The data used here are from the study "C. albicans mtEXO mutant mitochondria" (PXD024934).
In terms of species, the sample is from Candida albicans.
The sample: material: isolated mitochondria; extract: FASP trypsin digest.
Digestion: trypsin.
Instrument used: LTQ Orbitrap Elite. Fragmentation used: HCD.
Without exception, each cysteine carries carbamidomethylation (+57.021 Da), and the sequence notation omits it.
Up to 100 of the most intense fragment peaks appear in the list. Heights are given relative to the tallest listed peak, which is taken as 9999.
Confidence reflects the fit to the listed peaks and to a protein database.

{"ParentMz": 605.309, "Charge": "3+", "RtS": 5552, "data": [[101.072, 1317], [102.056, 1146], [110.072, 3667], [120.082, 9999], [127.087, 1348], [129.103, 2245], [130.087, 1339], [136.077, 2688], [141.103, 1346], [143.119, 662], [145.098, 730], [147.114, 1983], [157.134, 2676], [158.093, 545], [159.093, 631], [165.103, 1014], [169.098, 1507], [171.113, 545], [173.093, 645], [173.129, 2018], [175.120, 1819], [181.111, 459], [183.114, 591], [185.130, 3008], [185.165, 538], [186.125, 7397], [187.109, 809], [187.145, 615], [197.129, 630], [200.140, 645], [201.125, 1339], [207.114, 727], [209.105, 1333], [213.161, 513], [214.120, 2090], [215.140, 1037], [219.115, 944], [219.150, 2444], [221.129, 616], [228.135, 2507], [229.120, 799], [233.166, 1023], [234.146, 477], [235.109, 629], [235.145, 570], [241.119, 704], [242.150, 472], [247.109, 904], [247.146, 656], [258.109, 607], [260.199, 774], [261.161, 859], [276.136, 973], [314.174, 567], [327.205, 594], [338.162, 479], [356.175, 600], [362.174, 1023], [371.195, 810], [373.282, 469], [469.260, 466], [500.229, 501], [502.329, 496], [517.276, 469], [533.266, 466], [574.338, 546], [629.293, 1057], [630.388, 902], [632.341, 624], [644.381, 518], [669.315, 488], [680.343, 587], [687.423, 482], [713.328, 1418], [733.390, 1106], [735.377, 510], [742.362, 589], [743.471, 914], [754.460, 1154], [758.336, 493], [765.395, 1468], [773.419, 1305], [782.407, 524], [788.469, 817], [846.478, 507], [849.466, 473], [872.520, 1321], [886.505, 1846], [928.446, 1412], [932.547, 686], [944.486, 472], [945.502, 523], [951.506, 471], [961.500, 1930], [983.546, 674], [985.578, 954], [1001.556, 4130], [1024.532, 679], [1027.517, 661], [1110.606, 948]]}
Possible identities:
  NLFQM[Oxidation]YEELQELLK (high, 99%)
Calculated monoisotopic mass: 1812.8968 Da; Explained intensity: 30%; Taxon: Candida albicans; Precursor neutral mass: 1812.905 Da
Peak labels:
101.07 → imm(Q)
102.06 → imm(E)
120.08 → imm(F)
129.10 → y(1)-H2O
130.09 → y(1)-NH3
136.08 → imm(Y)
147.11 → y(1)
187.15 → y(3)++
200.14 → a(2)
228.14 → b(2)
260.20 → y(2)
371.20 → ELQ internal
373.28 → y(3)
502.33 → y(4)
630.39 → y(5)
743.47 → y(6)
872.52 → y(7)
983.55 → y(8)-H2O
1001.56 → y(8)